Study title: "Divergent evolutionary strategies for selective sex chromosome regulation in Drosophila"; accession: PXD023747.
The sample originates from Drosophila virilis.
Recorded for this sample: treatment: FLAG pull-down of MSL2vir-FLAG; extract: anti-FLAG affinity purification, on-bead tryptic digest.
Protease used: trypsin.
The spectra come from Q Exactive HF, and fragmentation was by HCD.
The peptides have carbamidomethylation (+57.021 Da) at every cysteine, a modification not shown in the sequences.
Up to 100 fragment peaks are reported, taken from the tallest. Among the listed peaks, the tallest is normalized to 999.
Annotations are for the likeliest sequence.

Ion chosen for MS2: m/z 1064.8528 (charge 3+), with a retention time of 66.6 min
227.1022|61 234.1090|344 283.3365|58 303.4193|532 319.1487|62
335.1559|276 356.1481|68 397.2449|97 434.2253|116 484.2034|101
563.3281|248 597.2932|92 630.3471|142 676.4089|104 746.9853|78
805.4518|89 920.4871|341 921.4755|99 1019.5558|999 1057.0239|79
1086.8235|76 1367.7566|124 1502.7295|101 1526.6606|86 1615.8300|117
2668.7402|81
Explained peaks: internal PE (227.1022), y2 (234.1090), b3-H2O (319.1487), y3 (335.1559), internal PVVT (397.2449), y4 (434.2253), internal PEEQ (484.2034), b5 (563.3281), y6 (630.3471), b6 (676.4089), b7 (805.4518), b8 (920.4871), b9 (1019.5558), b18-H2O(2+) (1057.0239), b13 (1502.7295), b14 (1615.8300)
Candidates:
1. HAQLLLEDVPEEQLQQQMESSEPVVTSQ	probable
Monoisotopic mass: 3191.5292 Da | Precursor error: +2.3 ppm | Intensity explained: 72% | Peptide ends: one end was not made by the enzyme | Residues the ladder does not order: H1-L5, P10-Q13, Q15-E22, P23-V24, S27-Q28